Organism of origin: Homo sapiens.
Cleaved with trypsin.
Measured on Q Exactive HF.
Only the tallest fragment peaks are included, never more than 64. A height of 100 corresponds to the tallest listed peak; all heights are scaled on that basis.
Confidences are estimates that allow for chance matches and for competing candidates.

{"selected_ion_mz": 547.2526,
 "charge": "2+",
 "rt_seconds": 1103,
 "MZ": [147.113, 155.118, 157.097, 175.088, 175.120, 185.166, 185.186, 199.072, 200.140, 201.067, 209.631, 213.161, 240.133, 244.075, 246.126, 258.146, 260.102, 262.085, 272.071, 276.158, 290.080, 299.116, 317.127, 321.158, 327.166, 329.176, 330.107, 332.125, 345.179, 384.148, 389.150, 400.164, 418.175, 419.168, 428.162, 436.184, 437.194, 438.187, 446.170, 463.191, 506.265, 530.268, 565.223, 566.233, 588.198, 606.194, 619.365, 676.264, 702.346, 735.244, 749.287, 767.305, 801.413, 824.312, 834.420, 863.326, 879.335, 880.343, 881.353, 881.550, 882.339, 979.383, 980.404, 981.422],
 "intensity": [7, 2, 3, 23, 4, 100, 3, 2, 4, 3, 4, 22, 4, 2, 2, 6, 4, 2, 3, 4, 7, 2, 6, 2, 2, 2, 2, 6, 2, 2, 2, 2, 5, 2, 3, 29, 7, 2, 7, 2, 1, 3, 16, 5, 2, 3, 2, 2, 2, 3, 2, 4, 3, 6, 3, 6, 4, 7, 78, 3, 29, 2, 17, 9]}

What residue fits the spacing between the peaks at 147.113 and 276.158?
Here the gap is 129.045, a match for glutamate (E) with its residue mass of 129.043.

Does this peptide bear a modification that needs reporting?
Yes. Modification list: oxidation on W5 and carbamidomethylation on C7.

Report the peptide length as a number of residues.
Its length is 9 residues.

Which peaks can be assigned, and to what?
147.11,y1
157.10,int. VG
185.17,a2
213.16,b2
258.15,y2-H2O
260.10,int. GW[Oxidation]
262.09,int. EC[Carbamidomethyl]-CO
272.07,int. EC[Carbamidomethyl]-H2O
276.16,y2
290.08,int. EC[Carbamidomethyl]
332.13,int. W[Oxidation]E
384.15,y5++
418.18,y3-H2O
436.18,y3
565.22,y4
749.29,y5-H2O
767.31,y5
824.31,y6
863.33,y7-H2O
881.35,y7
980.40,y8

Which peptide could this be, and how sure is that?
IVGGW[Oxidation]EC[Carbamidomethyl]EK (90%)

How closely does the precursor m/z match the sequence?
The expected m/z is 547.2528, making the error -0.3 ppm.

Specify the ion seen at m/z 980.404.
The annotation at m/z 980.404 is y8, which stands for the last 8 residues (VGGWECEK), charge 1+.

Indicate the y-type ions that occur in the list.
y1, y2, y3, y4, y5, y6, y7 and y8.

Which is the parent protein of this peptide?
Kallikrein-2 (KLK2, P20151), residues 25 to 33 (other genes whose proteins hold it: 1).